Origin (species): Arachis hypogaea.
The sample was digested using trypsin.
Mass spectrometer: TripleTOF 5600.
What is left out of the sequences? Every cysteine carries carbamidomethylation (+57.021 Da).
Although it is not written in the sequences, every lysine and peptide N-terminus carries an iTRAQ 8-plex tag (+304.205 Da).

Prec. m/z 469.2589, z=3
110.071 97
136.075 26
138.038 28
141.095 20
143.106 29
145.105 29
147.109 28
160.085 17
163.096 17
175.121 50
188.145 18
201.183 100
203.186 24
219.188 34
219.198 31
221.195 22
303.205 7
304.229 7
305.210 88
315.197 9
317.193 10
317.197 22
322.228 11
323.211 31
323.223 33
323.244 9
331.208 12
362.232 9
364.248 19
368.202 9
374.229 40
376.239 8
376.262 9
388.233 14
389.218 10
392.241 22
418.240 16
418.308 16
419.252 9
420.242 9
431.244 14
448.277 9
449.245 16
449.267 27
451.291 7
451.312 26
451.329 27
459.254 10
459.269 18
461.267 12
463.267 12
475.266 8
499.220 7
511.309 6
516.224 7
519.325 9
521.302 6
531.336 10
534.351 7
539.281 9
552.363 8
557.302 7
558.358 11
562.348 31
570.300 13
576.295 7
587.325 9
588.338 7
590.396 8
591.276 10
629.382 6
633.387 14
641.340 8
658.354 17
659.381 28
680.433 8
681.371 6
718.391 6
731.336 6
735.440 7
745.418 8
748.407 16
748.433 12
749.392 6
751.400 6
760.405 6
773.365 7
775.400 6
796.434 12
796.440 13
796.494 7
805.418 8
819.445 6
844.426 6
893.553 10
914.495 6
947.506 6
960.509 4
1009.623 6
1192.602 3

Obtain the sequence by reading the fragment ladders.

Neutral precursor mass: 1404.755 Da, from m/z 469.2589 at charge 3+.

y series, reading in from the C-terminus, initial value water plus a proton (19.018):
y1 175.121: +156.103 = R
y3 317.193: +142.072 = possibly A + A
y4 388.233: +71.040 = A
y5 459.269: +71.036 = A
y6 587.325: +128.056 = Q
y7 658.354: +71.029 = A
y(n) 844.426: +186.072 = maybe W, or A + D, or E + G; order not shown
Delta (MH+ - last y): 561.34 = maybe A + W, or R + T, after taking off the terminal +304.21; order not shown

b ladder from the N-terminus, baseline proton = 1.007:
b1 392.241: +391.234 = S with the terminal +304.21
b2 449.267: +57.026 = G
b3 562.348: +113.081 = L/I
b4 633.387: +71.039 = A
b5 748.407: +115.020 = D
b6 819.445: +71.038 = A
b7 947.506: +128.061 = Q

That gives SGLADAQAA<gap 142.072>R; these steps do not settle the rest. I and L are not distinguished.

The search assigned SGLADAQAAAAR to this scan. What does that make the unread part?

The gap of 142.072 is AA, calculated 142.074.
The whole peptide comes to 1404.763 Da, against 1404.755 measured.

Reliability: 0.99
Fragment annotation: 175.12 (y1), 305.21 (intact tag), 317.19 (y3), 364.25 (a1), 388.23 (y4), 392.24 (b1), 449.27 (b2), 459.27 (y5), 463.27 (precursor-H2O^3), 534.35 (a3), 562.35 (b3), 570.30 (y6-NH3), 587.33 (y6), 633.39 (b4), 641.34 (y7-NH3), 658.35 (y7), 748.41 (b5), 819.45 (b6), 844.43 (y9), 947.51 (b7)